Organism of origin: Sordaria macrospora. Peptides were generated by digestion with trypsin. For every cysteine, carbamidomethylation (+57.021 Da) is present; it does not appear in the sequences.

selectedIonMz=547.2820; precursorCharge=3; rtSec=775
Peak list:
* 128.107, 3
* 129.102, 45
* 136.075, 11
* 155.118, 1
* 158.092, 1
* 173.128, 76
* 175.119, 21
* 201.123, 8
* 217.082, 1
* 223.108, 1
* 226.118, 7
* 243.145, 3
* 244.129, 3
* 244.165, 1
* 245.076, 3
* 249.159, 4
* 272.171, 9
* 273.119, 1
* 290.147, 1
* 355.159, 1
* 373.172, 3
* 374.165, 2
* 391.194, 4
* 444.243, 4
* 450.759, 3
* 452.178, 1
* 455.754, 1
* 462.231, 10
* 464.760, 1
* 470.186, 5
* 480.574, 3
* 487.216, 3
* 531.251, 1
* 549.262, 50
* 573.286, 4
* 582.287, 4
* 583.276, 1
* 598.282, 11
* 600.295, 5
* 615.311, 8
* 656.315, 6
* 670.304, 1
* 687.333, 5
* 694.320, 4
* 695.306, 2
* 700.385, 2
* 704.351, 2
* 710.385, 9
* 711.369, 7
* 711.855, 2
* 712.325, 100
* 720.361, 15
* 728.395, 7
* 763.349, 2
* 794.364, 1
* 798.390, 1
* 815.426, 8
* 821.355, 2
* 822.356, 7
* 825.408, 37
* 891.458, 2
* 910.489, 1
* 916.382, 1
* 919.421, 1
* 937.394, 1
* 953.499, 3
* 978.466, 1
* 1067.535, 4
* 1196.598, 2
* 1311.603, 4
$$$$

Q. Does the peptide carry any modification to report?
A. None.

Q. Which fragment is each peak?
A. [(175.119, "y1 +R"), (290.147, "y2 +D"), (391.194, "y3 +T"), (462.231, "y4 +A"), (549.262, "y5 +S"), (712.325, "y6 +Y"), (825.408, "y7 +L"), (953.499, "y8 +K"), (1067.535, "y9 +N"), (1196.598, "y10 +E"), (1311.603, "y11 +D"), (656.315, "y11++"), (720.361, "y12++ +K"), (480.574, "y12+++"), (201.123, "b2 +SI"), (444.243, "b4 +KD"), (573.286, "b5 +E"), (687.333, "b6 +N"), (815.426, "b7 +K"), (464.760, "b8++ +L"), (158.092, "y1-NH3"), (273.119, "y2-NH3"), (374.165, "y3-NH3"), (223.108, "y4-NH3++"), (531.251, "y5-H2O"), (694.320, "y6-H2O"), (695.306, "y6-NH3"), (711.855, "y12-NH3++"), (670.304, "b6-NH3"), (798.390, "b7-NH3"), (910.489, "b8-H2O"), (455.754, "b8-H2O++"), (173.128, "a2"), (217.082, "internal TD"), (243.145, "internal NK"), (244.129, "internal KD"), (245.076, "internal DE"), (355.159, "internal KDE-H2O"), (373.172, "internal KDE"), (487.216, "internal KDEN"), (136.075, "immonium Y")]

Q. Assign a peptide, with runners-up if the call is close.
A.
  SIKDENKLYSATDR (0.99)